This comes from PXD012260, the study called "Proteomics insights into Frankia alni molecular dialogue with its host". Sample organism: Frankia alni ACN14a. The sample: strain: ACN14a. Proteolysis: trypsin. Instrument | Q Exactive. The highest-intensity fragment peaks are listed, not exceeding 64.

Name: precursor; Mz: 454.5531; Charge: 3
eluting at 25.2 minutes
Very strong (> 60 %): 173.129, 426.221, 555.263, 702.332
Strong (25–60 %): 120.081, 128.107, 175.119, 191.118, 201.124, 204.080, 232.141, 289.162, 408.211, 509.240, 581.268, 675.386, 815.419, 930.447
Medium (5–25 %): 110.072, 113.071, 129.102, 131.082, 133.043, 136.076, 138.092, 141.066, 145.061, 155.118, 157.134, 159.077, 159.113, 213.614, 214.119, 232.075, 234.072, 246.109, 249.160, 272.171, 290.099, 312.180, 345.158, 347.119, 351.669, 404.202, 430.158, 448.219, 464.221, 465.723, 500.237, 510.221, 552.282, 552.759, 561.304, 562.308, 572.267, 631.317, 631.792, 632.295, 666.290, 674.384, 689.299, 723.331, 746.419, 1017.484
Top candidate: VTGSSDLFEHGGR (99%)
Formula: C57H88N18O21
Calculated mass: 1360.6371 Da
Share of listed intensity explained: 63%
Bond coverage: 12 of 12
From protein: Glycosyl hydrolase (glgX, Q0RDG1)
Protein's organism: Frankia alni
Neutral mass: 1360.637 Da
What each peak is: 702.332 = y6; 173.129 = a2; 555.263 = y5; 426.221 = y4; 289.162 = y3; 201.124 = b2; 581.268 = y11++; 232.141 = y2; 120.081 = immonium F; 175.119 = y1; 815.419 = y7; 509.240 = y9++; 930.447 = y8; 408.211 = y7++; 159.077 = int(TG); 552.759 = y10++; 145.061 = int(GS); 1017.484 = y9; 632.295 = y12++ isotope; 631.792 = y12++; 110.072 = immonium H; 347.119 = int(GSSD); 351.669 = y6++; 465.723 = y8++; 141.066 = int(TG-H2O); 572.267 = y11-H2O++; 213.614 = y4++; 290.099 = int(SSD); 131.082 = int(TG-CO); 500.237 = y9-H2O++; 246.109 = int(TGS)